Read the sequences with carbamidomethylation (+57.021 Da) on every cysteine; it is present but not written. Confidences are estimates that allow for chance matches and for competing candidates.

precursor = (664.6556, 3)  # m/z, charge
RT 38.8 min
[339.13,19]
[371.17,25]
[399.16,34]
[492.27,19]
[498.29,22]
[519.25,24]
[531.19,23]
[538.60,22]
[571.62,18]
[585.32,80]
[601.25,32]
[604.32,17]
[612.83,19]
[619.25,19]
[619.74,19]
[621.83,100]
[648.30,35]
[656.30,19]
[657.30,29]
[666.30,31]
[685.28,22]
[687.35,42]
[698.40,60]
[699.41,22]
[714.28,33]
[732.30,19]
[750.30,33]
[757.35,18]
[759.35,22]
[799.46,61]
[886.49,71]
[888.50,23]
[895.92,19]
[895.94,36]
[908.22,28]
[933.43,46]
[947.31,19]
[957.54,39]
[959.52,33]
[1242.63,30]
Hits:
1) TTWTEMPSTASTLSTIHK | high, 90%
Modifications: none
Molecular formula: C86H138N22O30S
Explained intensity: 49%
Cleavages seen: 8 of 17
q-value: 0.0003
Fragment annotation:
  498.29 y4
  585.32 y5
  698.40 y6
  799.46 y7
  886.49 y8
  957.54 y9
  1242.63 y12
  621.83 y12²⁺
  687.35 y13²⁺
  750.30 b6
  612.83 y12-H2O²⁺
  371.17 b3-H2O
  601.25 b5-H2O
  732.30 b6-H2O

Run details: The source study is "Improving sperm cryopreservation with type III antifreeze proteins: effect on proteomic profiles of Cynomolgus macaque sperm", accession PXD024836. The sample: organism: Macaca fascicularis; material: sperm. The proteins had been digested by trypsin. The mass spectrometer used for acquisition was timsTOF Pro.